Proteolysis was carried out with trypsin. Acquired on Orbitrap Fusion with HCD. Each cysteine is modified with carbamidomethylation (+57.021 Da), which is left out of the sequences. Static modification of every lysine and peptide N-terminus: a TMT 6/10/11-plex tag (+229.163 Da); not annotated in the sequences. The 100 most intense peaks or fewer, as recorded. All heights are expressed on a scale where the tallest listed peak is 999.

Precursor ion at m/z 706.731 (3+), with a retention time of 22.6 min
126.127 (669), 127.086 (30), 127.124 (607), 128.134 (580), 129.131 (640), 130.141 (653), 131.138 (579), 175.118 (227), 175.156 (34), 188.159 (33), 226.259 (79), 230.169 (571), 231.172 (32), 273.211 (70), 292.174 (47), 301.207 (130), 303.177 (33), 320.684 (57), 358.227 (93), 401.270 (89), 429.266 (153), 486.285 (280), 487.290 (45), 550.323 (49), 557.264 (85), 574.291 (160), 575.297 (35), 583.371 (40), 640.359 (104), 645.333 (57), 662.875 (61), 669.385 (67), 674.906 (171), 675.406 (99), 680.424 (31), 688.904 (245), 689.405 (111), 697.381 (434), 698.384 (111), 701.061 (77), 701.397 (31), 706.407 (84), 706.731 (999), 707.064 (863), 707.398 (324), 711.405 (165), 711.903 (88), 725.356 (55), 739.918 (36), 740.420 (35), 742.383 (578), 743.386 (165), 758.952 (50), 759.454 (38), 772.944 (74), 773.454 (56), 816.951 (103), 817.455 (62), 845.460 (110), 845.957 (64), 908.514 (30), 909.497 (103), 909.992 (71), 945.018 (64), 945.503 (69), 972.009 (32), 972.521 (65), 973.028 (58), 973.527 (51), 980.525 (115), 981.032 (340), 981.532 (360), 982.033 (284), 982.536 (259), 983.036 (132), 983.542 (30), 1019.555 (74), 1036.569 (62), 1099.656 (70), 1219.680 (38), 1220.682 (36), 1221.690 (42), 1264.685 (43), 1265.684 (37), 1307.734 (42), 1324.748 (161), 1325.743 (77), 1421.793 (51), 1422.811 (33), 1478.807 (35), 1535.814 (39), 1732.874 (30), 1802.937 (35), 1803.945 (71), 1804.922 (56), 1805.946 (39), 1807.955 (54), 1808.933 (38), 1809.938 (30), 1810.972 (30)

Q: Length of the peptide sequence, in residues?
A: Its length is 18 residues.

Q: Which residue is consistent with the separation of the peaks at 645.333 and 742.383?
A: Spacing 97.050 -> proline (P), residue mass 97.053.

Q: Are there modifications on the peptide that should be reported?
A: None.

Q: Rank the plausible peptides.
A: AGAGPGGPPQKPAPSSQR
Chance of being right: 99%

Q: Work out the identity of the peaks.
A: 126.127 -> tag reporter | 127.124 -> tag reporter | 128.134 -> tag reporter | 129.131 -> tag reporter | 130.141 -> tag reporter | 131.138 -> tag reporter | 175.118 -> y1+ | 230.169 -> tag ion | 231.172 -> tag ion M+1 | 273.211 -> a1+ | 301.207 -> b1+ | 303.177 -> y2+ | 358.227 -> b2+ | 401.270 -> a3+ | 429.266 -> b3+ | 486.285 -> b4+ | 487.290 -> b4+ M+1 | 550.323 -> y8++ | 557.264 -> y5-NH3+ | 574.291 -> y5+ | 575.297 -> y5+ M+1 | 640.359 -> b6+ | 645.333 -> y6+ | 662.875 -> y10++ | 669.385 -> a7+ | 680.424 -> internal-PPQK | 688.904 -> b11++ | 689.405 -> b11++ M+1 | 697.381 -> b7+ | 698.384 -> b7+ M+1 | 701.061 -> prec-NH3+++ | 701.397 -> prec-NH3+++ M+1 | 706.731 -> prec+++ | 707.064 -> prec+++ M+1 | 707.398 -> prec+++ M+2 | 711.405 -> y11++ | 711.903 -> y11++ M+1 | 725.356 -> y7-NH3+ | 739.918 -> y12++ | 740.420 -> y12++ M+1 | 742.383 -> y7+ | 743.386 -> y7+ M+1 | 772.944 -> b13++ | 816.951 -> y14++ | 817.455 -> y14++ M+1 | 845.460 -> y15++ | 845.957 -> y15++ M+1 | 908.514 -> b16++ | 909.497 -> y17++ | 909.992 -> y17++ M+1 | 972.521 -> b17++ | 973.028 -> b17++ M+1 | 973.527 -> b17++ M+2 | 1019.555 -> b10+ | 1099.656 -> y8+ | 1307.734 -> y10-NH3+ | 1324.748 -> y10+ | 1325.743 -> y10+ M+1 | 1421.793 -> y11+ | 1478.807 -> y12+

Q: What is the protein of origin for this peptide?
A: U3 small nucleolar RNA-associated protein 18 homolog (UTP18, Q9Y5J1), residues 31 to 48.